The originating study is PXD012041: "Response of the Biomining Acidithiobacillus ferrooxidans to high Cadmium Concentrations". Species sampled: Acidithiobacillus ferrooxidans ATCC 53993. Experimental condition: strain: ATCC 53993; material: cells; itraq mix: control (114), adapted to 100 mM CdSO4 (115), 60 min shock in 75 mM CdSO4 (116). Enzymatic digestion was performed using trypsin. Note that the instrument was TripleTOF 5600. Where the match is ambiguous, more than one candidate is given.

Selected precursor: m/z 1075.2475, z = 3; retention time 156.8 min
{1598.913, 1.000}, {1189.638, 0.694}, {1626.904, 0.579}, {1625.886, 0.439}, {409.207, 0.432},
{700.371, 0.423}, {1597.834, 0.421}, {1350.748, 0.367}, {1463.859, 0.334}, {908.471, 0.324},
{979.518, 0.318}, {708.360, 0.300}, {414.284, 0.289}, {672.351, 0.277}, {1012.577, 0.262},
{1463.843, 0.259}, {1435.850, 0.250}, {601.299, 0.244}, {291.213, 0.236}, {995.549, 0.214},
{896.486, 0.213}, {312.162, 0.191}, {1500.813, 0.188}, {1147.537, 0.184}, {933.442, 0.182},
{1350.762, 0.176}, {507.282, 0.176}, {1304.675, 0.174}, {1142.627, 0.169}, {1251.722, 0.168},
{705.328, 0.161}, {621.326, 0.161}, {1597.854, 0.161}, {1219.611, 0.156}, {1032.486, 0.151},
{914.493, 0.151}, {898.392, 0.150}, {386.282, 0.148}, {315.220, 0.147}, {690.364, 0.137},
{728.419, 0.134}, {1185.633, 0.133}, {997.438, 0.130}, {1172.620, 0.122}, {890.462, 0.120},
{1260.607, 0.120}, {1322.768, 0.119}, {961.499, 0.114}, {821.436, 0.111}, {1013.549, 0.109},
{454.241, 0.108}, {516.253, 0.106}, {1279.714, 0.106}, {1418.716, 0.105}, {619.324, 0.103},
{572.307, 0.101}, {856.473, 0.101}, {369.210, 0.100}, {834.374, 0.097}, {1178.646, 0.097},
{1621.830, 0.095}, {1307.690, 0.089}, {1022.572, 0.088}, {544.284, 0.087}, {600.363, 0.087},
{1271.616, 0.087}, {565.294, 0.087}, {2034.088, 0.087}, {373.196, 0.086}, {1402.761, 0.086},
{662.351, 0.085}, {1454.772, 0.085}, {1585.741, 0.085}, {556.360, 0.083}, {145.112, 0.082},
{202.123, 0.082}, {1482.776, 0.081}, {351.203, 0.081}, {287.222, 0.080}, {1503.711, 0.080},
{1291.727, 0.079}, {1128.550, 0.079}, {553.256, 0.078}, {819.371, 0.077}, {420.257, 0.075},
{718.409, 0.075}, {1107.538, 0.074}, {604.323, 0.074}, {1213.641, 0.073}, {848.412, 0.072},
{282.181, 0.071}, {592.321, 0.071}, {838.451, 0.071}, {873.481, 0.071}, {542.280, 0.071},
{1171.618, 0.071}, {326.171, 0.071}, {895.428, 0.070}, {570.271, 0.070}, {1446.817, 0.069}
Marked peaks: 291.213: y1; 420.257: y2; 507.282: y3; 621.326: y4; 708.360: y5; 821.436: y6; 908.471: y7; 979.518: y8; 1189.638: y10; 1304.675: y11; 1500.813: y13; 1597.854: y14; 315.220: b2; 414.284: b3; 600.363: b4; 728.419: b5; 856.473: b6; 1012.577: b7; 1279.714: b10; 1350.762: b11; 1463.859: b12; 1626.904: b13; 1402.761: b25++; 690.364: y5-H2O; 890.462: y7-H2O; 961.499: y8-H2O; 1172.620: y10-NH3; 1482.776: y13-H2O; 995.549: b7-NH3; 1446.817: b12-NH3; 1350.748: b24-NH3++; 287.222: a2; 386.282: a3; 1322.768: a11; 1435.850: a12; 1598.913: a13; 282.181: PLA internal; 326.171: DPL internal; 369.210: PLAS internal; 409.207: PPVD internal
Peptide call: [iTRAQ4plex]-GLVWQQRPGLALYPPVDPLASISNSEK[iTRAQ4plex] (confidence 99%)
Modifications: an iTRAQ 4-plex tag on the N-terminus and an iTRAQ 4-plex tag on K27 | Chemical formula: C142[13C]6H235N37[15N]2O41 | Monoisotopic mass: 3222.7645 Da | Matched intensity: 53% | Bonds covered: 21 of 26 | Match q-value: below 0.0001 | Taxon: Acidithiobacillus ferrooxidans | Neutral mass: 3222.721 Da | Stretches of unproven order: G1-L2, P8-L10, P15-V16, P18-L19